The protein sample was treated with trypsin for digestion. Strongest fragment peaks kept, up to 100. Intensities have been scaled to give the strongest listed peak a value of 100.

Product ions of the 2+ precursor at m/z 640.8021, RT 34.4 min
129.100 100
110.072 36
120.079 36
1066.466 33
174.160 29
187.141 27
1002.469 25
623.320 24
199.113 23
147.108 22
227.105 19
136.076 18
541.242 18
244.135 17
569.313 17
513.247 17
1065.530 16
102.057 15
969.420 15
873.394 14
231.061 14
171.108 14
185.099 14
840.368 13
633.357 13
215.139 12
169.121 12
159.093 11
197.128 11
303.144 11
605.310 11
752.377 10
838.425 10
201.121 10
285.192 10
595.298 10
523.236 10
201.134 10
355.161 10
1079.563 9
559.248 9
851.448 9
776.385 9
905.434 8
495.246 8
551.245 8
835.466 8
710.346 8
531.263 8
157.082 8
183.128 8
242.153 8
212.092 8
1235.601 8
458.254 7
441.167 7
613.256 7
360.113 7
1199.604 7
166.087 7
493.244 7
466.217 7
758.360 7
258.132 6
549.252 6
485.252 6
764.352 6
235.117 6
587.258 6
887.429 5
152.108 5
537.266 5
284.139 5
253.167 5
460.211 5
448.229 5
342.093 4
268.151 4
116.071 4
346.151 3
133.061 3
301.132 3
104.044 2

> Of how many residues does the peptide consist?
10 amino acid residues.

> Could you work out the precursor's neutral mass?
1279.590 Da = 2 × (m/z − 1.00728).

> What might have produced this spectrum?
#1 LTPEQVM[Oxidation]YHF - confident

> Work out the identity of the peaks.
166.087: y1 +F
303.144: y2 +H
466.217: y3 +Y
613.256: y4 +M[Oxidation]
840.368: y6 +QV
969.420: y7 +E
1066.466: y8 +P
215.139: b2 +LT
1002.469: y8-CH4SO
197.128: b2-H2O
549.252: b9-H2O^2+
187.141: a2
355.161: int PEQ
102.057: imm. E
110.072: imm. H
120.079: imm. F
136.076: imm. Y

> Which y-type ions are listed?
y1, y2, y3, y4, y6, y7 and y8.

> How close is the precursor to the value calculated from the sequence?
The error is -0.8 ppm relative to the theoretical m/z of 640.8026.